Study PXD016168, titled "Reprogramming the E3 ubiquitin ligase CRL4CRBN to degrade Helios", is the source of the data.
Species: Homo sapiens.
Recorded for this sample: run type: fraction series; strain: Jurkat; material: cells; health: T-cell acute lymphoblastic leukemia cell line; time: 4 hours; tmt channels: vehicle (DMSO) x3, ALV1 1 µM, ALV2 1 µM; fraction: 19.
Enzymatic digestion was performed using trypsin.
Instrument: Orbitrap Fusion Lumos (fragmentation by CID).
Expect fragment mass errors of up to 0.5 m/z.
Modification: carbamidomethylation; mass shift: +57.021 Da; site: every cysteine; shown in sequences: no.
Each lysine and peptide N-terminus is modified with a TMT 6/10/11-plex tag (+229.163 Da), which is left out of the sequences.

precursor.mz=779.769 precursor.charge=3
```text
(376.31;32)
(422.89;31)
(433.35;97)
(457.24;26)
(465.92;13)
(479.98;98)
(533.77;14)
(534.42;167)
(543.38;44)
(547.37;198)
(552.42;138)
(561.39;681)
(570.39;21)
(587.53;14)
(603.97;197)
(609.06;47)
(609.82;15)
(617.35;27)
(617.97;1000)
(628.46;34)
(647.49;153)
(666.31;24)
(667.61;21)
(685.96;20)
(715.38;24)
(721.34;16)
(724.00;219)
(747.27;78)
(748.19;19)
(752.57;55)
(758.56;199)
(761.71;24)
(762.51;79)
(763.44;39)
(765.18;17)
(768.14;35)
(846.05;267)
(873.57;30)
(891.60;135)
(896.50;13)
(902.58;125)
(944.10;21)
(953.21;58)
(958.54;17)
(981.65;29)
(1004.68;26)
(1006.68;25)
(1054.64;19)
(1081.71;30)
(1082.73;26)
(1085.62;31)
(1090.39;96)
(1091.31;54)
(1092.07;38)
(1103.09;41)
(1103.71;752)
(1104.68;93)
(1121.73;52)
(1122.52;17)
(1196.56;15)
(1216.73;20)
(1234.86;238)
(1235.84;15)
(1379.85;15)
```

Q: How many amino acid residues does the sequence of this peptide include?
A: Number of residues: 14.

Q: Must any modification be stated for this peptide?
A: None.

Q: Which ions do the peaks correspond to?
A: {"y1": 376.31, "b3(2+)": 422.89, "y2": 433.35, "b4(2+)": 479.98, "y3": 534.42, "y8-H2O(2+)": 543.38, "y8(2+)": 552.42, "b5(2+)": 561.39, "b1": 587.53, "y9(2+)": 609.06, "b6(2+)": 617.97, "y4": 647.49, "b8(2+)": 724.00, "y5": 762.51, "y5 M+1": 763.44, "b10(2+)": 846.05, "y6-H2O": 873.57, "y6": 891.60, "b11(2+)": 902.58, "b12-H2O(2+)": 944.10, "b12(2+)": 953.21, "b13(2+)": 981.65, "y7": 1006.68, "y8-H2O": 1085.62, "y8 or b5-H2O": 1103.71, "b5": 1121.73, "y9": 1216.73, "b6": 1234.86, "b6 M+1": 1235.84, "y10": 1379.85}

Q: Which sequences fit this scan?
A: KQENYIPDEDLTGK
Posterior probability: 99%

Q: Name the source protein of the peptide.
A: Zinc finger FYVE domain-containing protein 9 (ZFYVE9, O95405), residues 283 to 296.

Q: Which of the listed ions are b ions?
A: b1, b3, b4, b5, b6, b8, b10, b11, b12 and b13.

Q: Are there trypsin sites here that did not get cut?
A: 1, namely after K1.